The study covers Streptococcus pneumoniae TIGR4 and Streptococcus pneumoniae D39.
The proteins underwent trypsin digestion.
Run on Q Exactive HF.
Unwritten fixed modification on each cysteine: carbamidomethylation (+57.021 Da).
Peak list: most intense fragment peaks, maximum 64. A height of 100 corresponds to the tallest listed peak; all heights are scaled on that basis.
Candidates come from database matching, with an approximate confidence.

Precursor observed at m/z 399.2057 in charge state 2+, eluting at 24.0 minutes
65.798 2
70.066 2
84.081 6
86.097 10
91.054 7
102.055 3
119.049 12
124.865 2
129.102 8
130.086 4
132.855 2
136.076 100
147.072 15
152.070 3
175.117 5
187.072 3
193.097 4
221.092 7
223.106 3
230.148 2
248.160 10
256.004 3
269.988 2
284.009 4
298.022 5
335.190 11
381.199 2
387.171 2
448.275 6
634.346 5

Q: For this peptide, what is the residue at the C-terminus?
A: Lysine, i.e. K.

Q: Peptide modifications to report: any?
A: Modifications to report: none.

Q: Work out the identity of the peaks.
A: 84.081 (immonium K-NH3), 86.097 (immonium L/I), 102.055 (immonium E), 129.102 (y1-H2O), 130.086 (y1-NH3), 136.076 (immonium Y), 187.072 (GE internal), 193.097 (a2), 221.092 (b2), 230.148 (y2-H2O), 248.160 (y2), 335.190 (y3), 448.275 (y4), 634.346 (y6)

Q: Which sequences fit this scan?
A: YGELSTK
Chance of being right: 0.99

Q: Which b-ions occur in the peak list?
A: b2.